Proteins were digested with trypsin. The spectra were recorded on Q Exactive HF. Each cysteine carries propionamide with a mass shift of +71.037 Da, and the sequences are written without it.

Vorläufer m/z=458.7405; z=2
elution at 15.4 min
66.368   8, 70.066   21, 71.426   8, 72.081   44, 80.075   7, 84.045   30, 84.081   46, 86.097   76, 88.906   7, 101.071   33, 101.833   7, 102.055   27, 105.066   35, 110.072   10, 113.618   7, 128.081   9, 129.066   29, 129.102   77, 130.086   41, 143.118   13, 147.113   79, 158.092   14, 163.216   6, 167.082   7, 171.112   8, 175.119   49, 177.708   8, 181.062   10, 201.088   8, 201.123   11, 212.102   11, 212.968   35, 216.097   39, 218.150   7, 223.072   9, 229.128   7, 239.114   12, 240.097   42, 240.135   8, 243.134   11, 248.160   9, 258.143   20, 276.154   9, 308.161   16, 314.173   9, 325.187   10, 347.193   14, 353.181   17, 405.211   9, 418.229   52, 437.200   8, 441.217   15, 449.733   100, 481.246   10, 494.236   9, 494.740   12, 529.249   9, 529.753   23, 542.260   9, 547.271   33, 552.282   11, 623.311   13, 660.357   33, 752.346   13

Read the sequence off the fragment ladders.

Precursor at m/z 458.7405 and 2+, hence neutral mass 915.466 Da.

y series | from C-terminus | start H2O + H+ (19.018):
y1 147.113: +128.095 = K
y2 276.154: +129.041 = E
y3 347.193: +71.039 = A
y4 418.229: +71.036 = A
y5 547.271: +129.042 = E
y6 660.357: +113.086 = L/I
The last y ion falls 256.12 short of MH+, which corresponds to a mass that would fit Q + Q

Together the steps give {256.12}LEAAEK, with each open stretch written as its mass. Mass does not tell L from I, so L stands for either.

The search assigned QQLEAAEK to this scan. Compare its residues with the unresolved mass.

The gap of 256.12 is QQ, calculated 256.117.
The peptide's calculated mass is 915.466 Da.

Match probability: 0.99
Peak annotations: 84.05 (immonium E-18) | 84.08 (immonium K-17) | 86.10 (immonium L/I) | 101.07 (a1) | 102.06 (immonium E) | 129.10 (y1-18) | 130.09 (y1-17) | 147.11 (y1) | 201.09 (internal EA) | 229.13 (a2) | 239.11 (b2-18) | 240.10 (b2-17) | 243.13 (internal LE) | 258.14 (y2-18) | 276.15 (y2) | 314.17 (internal LEA) | 347.19 (y3) | 353.18 (b3-17) | 418.23 (y4) | 449.73 (p-18^2) | 547.27 (y5) | 552.28 (b5-18) | 623.31 (b6-18) | 660.36 (y6)